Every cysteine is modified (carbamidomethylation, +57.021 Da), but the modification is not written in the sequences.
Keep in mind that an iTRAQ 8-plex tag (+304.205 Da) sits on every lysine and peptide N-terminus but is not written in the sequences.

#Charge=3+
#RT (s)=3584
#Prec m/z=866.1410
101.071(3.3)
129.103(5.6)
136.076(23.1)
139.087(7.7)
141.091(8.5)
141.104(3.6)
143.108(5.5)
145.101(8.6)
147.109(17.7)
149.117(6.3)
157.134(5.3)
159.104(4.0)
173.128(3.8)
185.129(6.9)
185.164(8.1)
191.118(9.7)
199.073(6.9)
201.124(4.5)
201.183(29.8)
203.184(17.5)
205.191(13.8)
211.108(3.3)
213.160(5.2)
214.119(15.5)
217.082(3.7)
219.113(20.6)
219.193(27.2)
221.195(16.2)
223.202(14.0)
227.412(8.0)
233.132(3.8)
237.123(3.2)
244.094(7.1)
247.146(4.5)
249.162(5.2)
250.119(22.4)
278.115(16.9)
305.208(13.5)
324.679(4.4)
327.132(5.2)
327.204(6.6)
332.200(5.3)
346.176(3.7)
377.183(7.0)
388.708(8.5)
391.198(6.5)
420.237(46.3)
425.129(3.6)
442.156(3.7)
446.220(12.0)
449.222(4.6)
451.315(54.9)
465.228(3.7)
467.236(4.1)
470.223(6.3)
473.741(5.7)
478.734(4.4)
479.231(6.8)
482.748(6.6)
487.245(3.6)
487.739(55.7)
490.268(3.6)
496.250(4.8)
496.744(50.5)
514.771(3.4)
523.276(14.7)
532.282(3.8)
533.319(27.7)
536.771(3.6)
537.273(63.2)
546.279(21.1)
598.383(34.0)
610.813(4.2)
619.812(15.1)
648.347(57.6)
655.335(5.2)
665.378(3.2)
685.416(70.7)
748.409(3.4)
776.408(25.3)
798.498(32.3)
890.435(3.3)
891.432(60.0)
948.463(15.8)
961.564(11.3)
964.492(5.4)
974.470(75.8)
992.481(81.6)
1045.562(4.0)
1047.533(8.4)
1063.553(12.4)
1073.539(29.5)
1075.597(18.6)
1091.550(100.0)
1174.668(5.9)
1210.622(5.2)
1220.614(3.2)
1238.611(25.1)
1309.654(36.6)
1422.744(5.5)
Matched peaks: 101.071 immonium Q; 136.076 immonium Y; 157.134 AL-CO internal; 173.128 TV-CO internal; 185.129 AL internal; 185.164 LV-CO internal; 191.118 FA-CO internal; 201.124 TV internal; 213.160 LV internal; 214.119 VN internal; 217.082 DT internal; 219.113 FA internal; 244.094 DQ internal; 250.119 NY-CO internal; 278.115 NY internal; 377.183 VNY internal; 391.198 NYI internal; 420.237 b1; 451.315 y1; 533.319 b2; 598.383 y2; 648.347 b3; 685.416 y3; 748.409 a4; 776.408 b4; 798.498 y4; 891.432 b5; 961.564 y5; 974.470 b6-H2O; 992.481 b6; 1063.553 a7; 1073.539 b7-H2O; 1075.597 y6; 1091.550 b7; 1174.668 y7; 1210.622 a8; 1220.614 b8-H2O; 1238.611 b8; 1309.654 b9; 1422.744 b10
Ranked matches:
1. DLDQDTVFALVNYISFK | 0.99
Cleavages seen: 16 of 16
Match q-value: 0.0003
Measured neutral mass: 2595.401 Da

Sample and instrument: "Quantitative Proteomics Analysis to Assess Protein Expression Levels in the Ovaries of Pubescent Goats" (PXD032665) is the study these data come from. The analysed material came from Capra hircus. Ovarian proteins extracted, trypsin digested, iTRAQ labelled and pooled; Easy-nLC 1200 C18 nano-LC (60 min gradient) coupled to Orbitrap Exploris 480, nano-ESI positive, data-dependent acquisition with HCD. Sample conditions: strain: Anhui white goat; material: ovary; itraq mix: prepubertal and pubertal ovaries. Digestion: trypsin.